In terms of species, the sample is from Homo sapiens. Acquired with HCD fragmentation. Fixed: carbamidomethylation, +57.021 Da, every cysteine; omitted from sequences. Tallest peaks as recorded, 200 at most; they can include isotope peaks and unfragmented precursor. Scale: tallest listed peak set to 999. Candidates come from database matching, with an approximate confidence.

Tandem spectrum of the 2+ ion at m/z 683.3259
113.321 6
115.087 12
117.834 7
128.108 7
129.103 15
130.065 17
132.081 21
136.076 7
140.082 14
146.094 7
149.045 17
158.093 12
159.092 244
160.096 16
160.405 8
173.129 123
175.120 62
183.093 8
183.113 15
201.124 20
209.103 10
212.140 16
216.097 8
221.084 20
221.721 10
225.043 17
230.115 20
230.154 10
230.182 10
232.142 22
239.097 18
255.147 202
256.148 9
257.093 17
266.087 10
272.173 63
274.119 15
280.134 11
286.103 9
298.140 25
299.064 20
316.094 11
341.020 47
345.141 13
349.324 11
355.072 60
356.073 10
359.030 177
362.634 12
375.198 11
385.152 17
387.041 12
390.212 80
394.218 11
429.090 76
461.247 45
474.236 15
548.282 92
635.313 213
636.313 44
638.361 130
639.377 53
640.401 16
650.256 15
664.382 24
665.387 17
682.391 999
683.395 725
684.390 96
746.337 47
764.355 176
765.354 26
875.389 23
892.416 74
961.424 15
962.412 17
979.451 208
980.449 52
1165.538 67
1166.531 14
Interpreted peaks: 158.09 is y1-NH3 | 159.09 is imm. W | 160.10 is imm. W isotope | 173.13 is a2 | 175.12 is y1 | 183.11 is b2-H2O | 201.12 is b2 | 216.10 is internal-SQ | 230.12 is internal-AGT | 232.14 is y2 | 274.12 is internal-WS | 345.14 is internal-SQE | 390.21 is y4 | 461.25 is y5 | 474.24 is b4 | 548.28 is y6 | 635.31 is y7 | 636.31 is y7 isotope | 764.36 is y8 | 765.35 is y8 isotope | 875.39 is y9-NH3 | 892.42 is y9 | 979.45 is y10 | 980.45 is y10 isotope | 1165.54 is y11
Candidate: SIWSQESSAGTGR (firm)
Molecular formula: C56H88N18O22 | Calculated monoisotopic mass: 1364.6321 Da | Error: +3.8 ppm | Matched intensity: 34% | Order taken from the database: S1-I2, G10-T11